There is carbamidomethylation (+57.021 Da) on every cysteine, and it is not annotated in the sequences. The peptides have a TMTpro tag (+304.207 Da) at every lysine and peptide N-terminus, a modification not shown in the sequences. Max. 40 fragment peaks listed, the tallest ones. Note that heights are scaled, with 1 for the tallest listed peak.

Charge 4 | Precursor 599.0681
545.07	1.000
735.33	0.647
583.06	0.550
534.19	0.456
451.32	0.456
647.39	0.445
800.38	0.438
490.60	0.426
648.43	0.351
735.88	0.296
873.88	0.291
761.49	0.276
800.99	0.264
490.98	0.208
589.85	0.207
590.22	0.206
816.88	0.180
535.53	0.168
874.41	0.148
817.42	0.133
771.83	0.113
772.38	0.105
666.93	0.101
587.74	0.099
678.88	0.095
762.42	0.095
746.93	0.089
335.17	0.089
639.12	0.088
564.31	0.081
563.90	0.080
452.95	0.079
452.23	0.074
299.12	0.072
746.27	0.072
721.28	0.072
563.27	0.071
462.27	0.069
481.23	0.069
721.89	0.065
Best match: TGAIFGGEHSAHYYFK (prob. 0.99)
Calculated mass: 2392.2461 Da; Mass error: -1.2 ppm; Share of listed intensity explained: 66%; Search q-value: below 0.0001; Source protein: Phosphomannomutase (KY5_3193c, A0A291Q924); Location: 320-335; Species: Streptomyces formicae; Measured neutral mass: 2392.243 Da; Order not fixed by the main ion series: T1-I4, G7-E8, S10-A11, Y14-F15
Annotation:
y1: 451.32
y1+i: 452.23
y8^3: 452.95
b12^3: 490.60
b3 or y11^3: 534.19
b13^3: 545.07
y12^3: 583.06
b9^2: 587.74
b4: 647.39
b11^2: 666.93
y8^2: 678.88
b12^2: 735.33
y3: 761.49
y3+i: 762.42
y10^2: 771.83
y11^2: 800.38
b13^2: 816.88
y12^2: 873.88

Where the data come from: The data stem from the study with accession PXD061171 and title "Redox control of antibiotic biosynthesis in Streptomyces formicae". Source organism: Streptomyces formicae. Recorded for this sample: material: whole-cell biomass; medium: SFM agar; time: 5 days growth. Digestion was done with trypsin. Acquisition: CID on Orbitrap Eclipse. Fragment m/z values are accurate only to about 0.5.